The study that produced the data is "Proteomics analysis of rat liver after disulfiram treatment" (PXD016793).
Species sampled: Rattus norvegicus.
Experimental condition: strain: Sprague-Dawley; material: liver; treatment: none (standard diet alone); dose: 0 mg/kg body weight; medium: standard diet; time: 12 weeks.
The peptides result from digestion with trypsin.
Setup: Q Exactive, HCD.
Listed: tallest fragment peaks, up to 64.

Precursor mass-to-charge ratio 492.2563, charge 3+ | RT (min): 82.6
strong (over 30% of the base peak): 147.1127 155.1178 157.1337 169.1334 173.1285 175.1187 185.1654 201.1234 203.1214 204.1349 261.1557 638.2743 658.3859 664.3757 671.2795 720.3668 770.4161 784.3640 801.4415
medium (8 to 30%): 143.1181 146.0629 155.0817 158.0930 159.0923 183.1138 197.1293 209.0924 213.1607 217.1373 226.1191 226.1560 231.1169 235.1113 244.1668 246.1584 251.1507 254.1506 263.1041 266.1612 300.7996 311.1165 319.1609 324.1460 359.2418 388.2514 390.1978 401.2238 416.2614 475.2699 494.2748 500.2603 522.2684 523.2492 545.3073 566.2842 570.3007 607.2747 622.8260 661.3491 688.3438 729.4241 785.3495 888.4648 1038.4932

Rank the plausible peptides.
VMLDQSHGLATFR
Conf.: almost certain, 99%
Alternatives: none found

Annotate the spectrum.
175.12 = y1; 664.38 = y6; 203.12 = a2; 801.44 = y7; 888.46 = y8; 231.12 = b2; 622.83 = y11^2; 566.28 = y10^2; 494.27 = y4; 401.22 = y7^2; 500.26 = y9-17^2; 688.34 = y12^2; 158.09 = y1-17

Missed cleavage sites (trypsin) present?
No, none.